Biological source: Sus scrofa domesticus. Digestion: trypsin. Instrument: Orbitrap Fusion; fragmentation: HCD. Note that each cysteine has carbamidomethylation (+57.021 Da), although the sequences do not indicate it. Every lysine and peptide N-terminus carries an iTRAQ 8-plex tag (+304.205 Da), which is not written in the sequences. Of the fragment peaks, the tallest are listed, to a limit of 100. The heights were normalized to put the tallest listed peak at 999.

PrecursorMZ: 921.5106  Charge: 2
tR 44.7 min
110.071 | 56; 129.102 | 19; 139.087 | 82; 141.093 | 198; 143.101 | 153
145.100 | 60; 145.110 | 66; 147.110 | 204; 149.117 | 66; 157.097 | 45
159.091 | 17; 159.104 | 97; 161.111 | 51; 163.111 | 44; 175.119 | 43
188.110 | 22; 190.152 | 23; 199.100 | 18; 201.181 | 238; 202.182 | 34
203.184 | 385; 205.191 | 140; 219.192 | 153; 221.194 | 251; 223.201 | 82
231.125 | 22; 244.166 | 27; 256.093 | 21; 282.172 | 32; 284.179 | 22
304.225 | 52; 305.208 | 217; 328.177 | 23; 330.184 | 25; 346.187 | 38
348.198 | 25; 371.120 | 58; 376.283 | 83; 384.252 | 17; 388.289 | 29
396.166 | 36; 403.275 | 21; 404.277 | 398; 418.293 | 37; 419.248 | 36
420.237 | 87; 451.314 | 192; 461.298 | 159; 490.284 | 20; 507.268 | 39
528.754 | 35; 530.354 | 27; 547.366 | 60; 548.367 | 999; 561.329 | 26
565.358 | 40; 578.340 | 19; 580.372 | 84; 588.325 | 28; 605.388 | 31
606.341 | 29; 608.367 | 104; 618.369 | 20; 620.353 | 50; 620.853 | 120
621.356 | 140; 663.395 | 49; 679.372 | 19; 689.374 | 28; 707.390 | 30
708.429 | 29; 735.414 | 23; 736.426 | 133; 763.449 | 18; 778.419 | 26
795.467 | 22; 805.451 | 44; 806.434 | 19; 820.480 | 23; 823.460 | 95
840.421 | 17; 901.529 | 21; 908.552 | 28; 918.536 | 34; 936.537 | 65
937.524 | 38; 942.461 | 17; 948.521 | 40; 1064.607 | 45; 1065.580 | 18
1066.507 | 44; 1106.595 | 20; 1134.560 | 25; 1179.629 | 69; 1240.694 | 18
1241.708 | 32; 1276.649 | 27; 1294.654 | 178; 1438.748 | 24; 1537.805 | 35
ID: VGFQSLQDDPK (99%)
Modified residues: only the fixed ones
Molecular formula: C68[13C]14H132N20[15N]2O25
Theoretical neutral mass: 1841.0144 Da
Mass error: -4.2 ppm
Matched intensity: 40%
Backbone bonds with an ion: 10 of 10
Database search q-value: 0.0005
Stretches of unproven order: none
Peak labels:
m/z 376.283: a1
m/z 404.277: b1
m/z 451.314: y1
m/z 461.298: b2
m/z 530.354: y2-H2O
m/z 548.367: y2
m/z 580.372: a3
m/z 608.367: b3
m/z 663.395: y3
m/z 708.429: a4
m/z 736.426: b4
m/z 778.419: y4
m/z 795.467: a5
m/z 805.451: b5-H2O
m/z 806.434: b5-NH3
m/z 823.460: b5
m/z 908.552: a6
m/z 918.536: b6-H2O
m/z 936.537: b6
m/z 1064.607: b7
m/z 1106.595: y7
m/z 1179.629: b8
m/z 1276.649: b9-H2O
m/z 1294.654: b9
m/z 1438.748: y10